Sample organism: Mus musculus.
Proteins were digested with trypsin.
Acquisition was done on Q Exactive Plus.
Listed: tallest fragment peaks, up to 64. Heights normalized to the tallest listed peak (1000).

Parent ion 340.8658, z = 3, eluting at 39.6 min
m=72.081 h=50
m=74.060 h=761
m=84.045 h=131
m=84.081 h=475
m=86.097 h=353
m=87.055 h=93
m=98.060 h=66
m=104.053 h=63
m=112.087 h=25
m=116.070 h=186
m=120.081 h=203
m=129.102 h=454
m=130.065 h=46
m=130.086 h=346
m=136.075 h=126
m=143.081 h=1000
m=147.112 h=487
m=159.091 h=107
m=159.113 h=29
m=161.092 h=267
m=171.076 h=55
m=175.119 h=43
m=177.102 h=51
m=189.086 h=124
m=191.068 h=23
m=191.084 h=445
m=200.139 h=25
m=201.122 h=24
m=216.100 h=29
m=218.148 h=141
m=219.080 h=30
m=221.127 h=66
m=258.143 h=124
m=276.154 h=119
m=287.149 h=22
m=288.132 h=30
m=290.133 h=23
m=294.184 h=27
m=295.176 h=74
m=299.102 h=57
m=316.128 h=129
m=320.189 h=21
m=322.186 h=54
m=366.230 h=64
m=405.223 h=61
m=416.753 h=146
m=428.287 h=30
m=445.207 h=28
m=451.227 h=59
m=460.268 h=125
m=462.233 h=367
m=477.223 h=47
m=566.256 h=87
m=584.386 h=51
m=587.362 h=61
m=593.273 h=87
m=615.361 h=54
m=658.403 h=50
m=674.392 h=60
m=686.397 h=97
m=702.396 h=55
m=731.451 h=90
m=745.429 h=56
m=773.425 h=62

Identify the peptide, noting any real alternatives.
TSTFRPIAK
Est. probability: 0.99

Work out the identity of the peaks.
[(74.060, "y1²⁺"), (84.081, "immonium K-NH3"), (86.097, "immonium L/I"), (112.087, "immonium R-NH3"), (120.081, "immonium F"), (129.102, "y1-H2O"), (130.086, "y1-NH3"), (147.112, "y1"), (161.092, "a2"), (171.076, "b2-H2O"), (189.086, "b2"), (200.139, "y2-H2O"), (201.122, "y2-NH3"), (218.148, "y2"), (290.133, "b3"), (366.230, "y6²⁺"), (405.223, "TFR internal"), (416.753, "y7²⁺"), (428.287, "y4"), (460.268, "y8²⁺"), (584.386, "y5"), (731.451, "y6")]

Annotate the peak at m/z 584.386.
Ion y5 is the peak at m/z 584.386: the last 5 residues (RPIAK), charge 1+.

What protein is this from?
Plakophilin-3 (Pkp3, Q9QY23), residues 103 to 111.

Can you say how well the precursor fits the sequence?
The expected m/z is 340.8661, making the error -0.8 ppm.

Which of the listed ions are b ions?
b2 and b3.